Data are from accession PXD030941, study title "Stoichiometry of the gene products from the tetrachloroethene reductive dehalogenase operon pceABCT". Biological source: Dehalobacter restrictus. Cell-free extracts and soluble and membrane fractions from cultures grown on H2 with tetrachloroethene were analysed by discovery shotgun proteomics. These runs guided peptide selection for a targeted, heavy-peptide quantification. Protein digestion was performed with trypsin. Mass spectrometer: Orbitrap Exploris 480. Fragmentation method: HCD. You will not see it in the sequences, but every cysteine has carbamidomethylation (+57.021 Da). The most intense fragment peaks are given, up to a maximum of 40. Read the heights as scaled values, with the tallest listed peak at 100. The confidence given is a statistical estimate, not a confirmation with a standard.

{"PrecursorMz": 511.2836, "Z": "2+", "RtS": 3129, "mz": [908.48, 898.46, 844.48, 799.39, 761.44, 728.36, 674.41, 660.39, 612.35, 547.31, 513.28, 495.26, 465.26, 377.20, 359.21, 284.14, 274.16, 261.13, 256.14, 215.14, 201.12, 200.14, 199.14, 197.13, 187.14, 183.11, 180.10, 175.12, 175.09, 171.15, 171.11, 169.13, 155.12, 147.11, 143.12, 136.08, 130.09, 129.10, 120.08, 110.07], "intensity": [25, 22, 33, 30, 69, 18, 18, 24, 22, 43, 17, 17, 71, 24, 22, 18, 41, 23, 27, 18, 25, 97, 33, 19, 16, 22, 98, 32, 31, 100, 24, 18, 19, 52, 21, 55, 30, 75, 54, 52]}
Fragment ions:
y(1)-H2O	129.10
y(1)-NH3	130.09
y(1)	147.11
b(2)-CH4SO	197.13
b(2)	261.13
y(5)²⁺	274.16
y(3)	377.20
y(5)	547.31
y(6)	660.39
y(7)	761.44
y(8)-CH4SO	844.48
y(8)	908.48
Interpretation: LM(+15.99)TLGLTEK
Confidence: secure
Modified residues: oxidation on M2
Formula: C44H80N10O15S
Calculated mass: 1020.5525 Da
Matched intensity: 32%
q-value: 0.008
Protein: ABC transporter permease (GQ588_05130, A0A857DHV1)
Taxon: Dehalobacter restrictus